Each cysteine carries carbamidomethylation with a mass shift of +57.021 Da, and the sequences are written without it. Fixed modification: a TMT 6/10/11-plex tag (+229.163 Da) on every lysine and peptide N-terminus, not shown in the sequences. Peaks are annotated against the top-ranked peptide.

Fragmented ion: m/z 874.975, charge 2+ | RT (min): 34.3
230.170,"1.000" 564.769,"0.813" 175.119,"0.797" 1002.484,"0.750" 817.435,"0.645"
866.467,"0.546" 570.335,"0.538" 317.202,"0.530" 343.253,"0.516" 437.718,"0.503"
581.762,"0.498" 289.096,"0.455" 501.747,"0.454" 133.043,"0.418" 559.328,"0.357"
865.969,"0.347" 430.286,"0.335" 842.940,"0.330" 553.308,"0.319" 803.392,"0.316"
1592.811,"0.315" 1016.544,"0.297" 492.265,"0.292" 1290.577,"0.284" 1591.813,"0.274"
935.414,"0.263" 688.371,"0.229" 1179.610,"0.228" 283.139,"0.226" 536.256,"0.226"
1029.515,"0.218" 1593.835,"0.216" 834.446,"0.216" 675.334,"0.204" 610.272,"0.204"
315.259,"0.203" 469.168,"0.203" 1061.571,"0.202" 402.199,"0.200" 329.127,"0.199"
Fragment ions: 175.119 -> y1+ +R; 570.335 -> y5+; 834.446 -> y7+ +TY; 1061.571 -> y9+ +NL; 317.202 -> b1+ +S; 430.286 -> b2+ +I; 559.328 -> b3+ +E; 688.371 -> b4+ +E; 1016.544 -> b7+ +NLT; 1179.610 -> b8+ +Y; 553.308 -> y5-NH3+; 865.969 -> precursor-H2O++; 866.467 -> precursor-NH3++; 283.139 -> PGQ internal; 230.170 -> intact tag
Potential peptides: {"SIEENLTYPGQIR": 0.99}
PTMs: only the fixed ones
Explained intensity: 41%
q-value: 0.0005
Source protein: Ribonuclease Y (rny, A0A6P1ZJR1)
Protein's organism: Oceanidesulfovibrio marinus
Observed mass: 1747.935 Da

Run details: The sample was obtained from Oceanidesulfovibrio marinus. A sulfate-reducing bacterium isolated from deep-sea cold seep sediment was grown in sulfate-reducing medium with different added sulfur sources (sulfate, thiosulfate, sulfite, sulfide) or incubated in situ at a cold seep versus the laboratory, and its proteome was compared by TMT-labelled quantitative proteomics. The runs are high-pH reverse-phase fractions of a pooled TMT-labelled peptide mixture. Experimental condition: run type: fraction series; strain: CS1; material: cells. For digestion, trypsin was used. Instrument used: Q Exactive Plus. Fragmentation used: HCD.